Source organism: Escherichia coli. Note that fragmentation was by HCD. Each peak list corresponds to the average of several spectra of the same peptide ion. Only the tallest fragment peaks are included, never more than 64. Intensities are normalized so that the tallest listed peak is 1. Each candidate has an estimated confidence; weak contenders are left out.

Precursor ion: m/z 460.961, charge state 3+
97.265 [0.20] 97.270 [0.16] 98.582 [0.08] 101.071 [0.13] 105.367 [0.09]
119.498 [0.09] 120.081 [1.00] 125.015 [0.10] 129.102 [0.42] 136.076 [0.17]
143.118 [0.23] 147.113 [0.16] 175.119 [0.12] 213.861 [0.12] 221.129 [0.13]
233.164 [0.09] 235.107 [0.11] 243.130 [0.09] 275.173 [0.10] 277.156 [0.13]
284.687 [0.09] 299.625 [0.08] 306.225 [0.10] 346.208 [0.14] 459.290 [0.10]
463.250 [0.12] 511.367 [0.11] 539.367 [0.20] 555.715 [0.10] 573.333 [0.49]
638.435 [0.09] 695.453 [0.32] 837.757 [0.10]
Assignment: LRIGVVGLGGIAQK (near certain, 99%)
Modifications: none
Formula: C62H113N19O16
Intensity explained: 39%
Protein match: Putative oxidoreductase YceM (yceM, P75931)
Protein positions: 4-17
Residues the ladder does not order: L1-V5
Annotation:
Imm-Q: 101.071
y1-H2O: 129.102
y1: 147.113
y2: 275.173
y3: 346.208
y4: 459.290
a5: 511.367
b5: 539.367
y6: 573.333
b6: 638.435
b7: 695.453